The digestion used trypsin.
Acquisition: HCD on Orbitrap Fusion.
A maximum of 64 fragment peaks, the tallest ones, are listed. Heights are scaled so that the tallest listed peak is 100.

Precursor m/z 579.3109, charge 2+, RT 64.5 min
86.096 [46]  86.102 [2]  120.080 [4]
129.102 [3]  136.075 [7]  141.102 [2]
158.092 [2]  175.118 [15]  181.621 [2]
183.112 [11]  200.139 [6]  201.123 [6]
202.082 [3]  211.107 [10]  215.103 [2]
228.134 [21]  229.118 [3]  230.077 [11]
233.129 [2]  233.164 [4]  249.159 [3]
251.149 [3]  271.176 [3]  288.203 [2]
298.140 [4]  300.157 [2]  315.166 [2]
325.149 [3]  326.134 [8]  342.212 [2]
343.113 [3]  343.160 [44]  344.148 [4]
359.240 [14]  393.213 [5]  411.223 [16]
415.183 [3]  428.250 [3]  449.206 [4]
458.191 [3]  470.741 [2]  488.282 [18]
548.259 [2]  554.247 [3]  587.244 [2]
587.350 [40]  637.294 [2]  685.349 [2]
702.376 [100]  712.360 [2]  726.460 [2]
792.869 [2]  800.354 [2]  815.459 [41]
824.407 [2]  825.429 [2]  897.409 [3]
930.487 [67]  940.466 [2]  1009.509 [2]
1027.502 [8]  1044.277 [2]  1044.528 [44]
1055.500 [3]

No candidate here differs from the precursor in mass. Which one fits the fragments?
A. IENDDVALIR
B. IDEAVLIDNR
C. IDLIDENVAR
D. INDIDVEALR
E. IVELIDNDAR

Select D (INDIDVEALR). Count of matched b and y ions: 3 for A, 3 for B, 3 for C, 11 for D and 2 for E.

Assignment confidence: near certain, 99%
Fragment annotation: imm. L/I at 86.10, y1-NH3 at 158.09, y1 at 175.12, a2 at 200.14, int(DI-CO) at 201.12, int(ND-CO) at 202.08, b2-NH3 at 211.11, int(DV) at 215.10, b2 at 228.13, int(DI) at 229.12, int(ND) at 230.08, y2-NH3 at 271.18, y2 at 288.20, int(VEA) at 300.16, a3 at 315.17, b3-H2O at 325.15, b3-NH3 at 326.13, y3-NH3 at 342.21, b3 at 343.16, y3 at 359.24, int(DVEA) at 415.18, int(NDID) at 458.19, y4 at 488.28, b5-NH3 at 554.25, y5 at 587.35, y6-NH3 at 685.35, y6 at 702.38, y7 at 815.46, y8 at 930.49, y9-NH3 at 1027.50, y9 at 1044.53